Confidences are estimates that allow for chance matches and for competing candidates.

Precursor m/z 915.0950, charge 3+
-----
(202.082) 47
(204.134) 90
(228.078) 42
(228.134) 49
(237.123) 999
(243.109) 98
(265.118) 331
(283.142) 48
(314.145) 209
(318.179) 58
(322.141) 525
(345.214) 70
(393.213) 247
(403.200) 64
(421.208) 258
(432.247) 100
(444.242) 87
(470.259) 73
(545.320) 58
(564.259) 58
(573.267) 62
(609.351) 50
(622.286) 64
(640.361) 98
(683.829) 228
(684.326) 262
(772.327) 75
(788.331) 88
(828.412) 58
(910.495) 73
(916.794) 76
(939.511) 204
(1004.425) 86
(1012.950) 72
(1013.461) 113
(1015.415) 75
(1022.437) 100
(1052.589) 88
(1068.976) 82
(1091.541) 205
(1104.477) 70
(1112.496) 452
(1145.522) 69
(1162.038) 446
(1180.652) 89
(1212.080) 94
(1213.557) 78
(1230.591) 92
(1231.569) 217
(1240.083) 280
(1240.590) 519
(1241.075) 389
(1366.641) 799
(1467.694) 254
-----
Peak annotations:
204.134	y2+ +GK
318.179	y3+ +N
788.331	y6+ +C(cam)FY
1012.950	y15++
1112.496	y17++ +AQ
1162.038	y18++ +V
1240.083	y20++ +GV
265.118	b2+ +TY
322.141	b3+ +G
421.208	b4+ +V
1213.557	b19++
1004.425	y15-NH3++
1231.569	y20-NH3++
403.200	b4-H2O+
237.123	a2+
393.213	a4+
1240.590	y20++ isotope
Possible identities:
1. TYGVVAQYYRPLHDEYC(cam)FYNGK [fairly confident, 90%]
Formula: C127H175N31O36S; Error: +3.5 ppm; Backbone bonds with an ion: 8 of 21; Species: Homo sapiens; Order not shown by the fragments: T1-Y2, A6-Q7, Y8-Y16, C17-Y19, G21-K22

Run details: This sample is of Homo sapiens origin. Experimental condition: material: peripheral blood mononuclear cell nuclear extract; treatment: none (nuclear proteome); extract: nuclear extract, FASP digest; method: label-free, SAX fractionation; fraction: SAX pH 4. The protease used was trypsin. Fragmentation by HCD.